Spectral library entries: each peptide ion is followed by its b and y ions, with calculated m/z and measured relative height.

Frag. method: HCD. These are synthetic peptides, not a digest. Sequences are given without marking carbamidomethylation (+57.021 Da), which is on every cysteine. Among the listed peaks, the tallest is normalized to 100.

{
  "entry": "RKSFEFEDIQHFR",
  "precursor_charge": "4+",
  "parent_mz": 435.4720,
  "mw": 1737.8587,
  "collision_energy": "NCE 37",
  "mz": [175.119, 230.127, 260.156, 285.203, 294.156, 322.187, 324.677, 350.698, 372.235, 398.211, 408.212, 459.246, 462.732, 519.304, 520.246, 528.260, 576.788, 587.305, 648.346, 700.389, 795.415, 815.416, 924.457, 944.458, 1039.484],
  "intensity": [75, 25, 4, 15, 5, 77, 7, 9, 9, 12, 11, 100, 5, 12, 22, 5, 4, 71, 41, 23, 9, 38, 5, 21, 26],
  "ion": ["y1", "y3 2+", "b4 2+", "b2", "y4 2+", "y2", "b5 2+", "y5 2+", "b3", "b6 2+", "y6 2+", "y3", "b7 2+", "b4", "b8 2+", "y12 3+", "b9 2+", "y4", "b5", "y5", "b6", "y6", "b7", "y7", "b8"]
}

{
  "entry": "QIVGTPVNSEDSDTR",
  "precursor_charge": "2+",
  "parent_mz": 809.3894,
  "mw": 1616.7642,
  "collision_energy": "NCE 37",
  "mz": [175.119, 242.150, 276.167, 341.218, 391.194, 478.226, 560.249, 593.253, 722.295, 809.327, 923.370, 1022.439, 1119.491, 1220.539, 1277.560, 1376.629],
  "intensity": [9, 29, 100, 7, 2, 27, 5, 9, 4, 10, 21, 8, 66, 4, 24, 20],
  "ion": ["y1", "b2", "y2", "b3", "y3", "y4", "y10 2+", "y5", "y6", "y7", "y8", "y9", "y10", "y11", "y12", "y13"]
}

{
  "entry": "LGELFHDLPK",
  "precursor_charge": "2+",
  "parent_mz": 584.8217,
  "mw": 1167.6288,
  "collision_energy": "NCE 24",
  "mz": [147.113, 171.113, 244.166, 300.155, 357.250, 378.706, 413.239, 435.248, 463.243, 472.277, 499.769, 511.769, 528.280, 560.308, 609.336, 697.367, 756.404, 812.394, 869.488, 925.478, 998.531, 1022.531, 1055.552],
  "intensity": [8, 24, 74, 63, 31, 2, 16, 18, 2, 17, 41, 4, 100, 9, 49, 11, 63, 32, 28, 52, 9, 3, 18],
  "ion": ["y1", "b2", "y2", "b3", "y3", "y6 2+", "b4", "y7 2+", "b8 2+", "y4", "y8 2+", "b9 2+", "y9 2+", "b5", "y5", "b6", "y6", "b7", "y7", "b8", "y8", "b9", "y9"]
}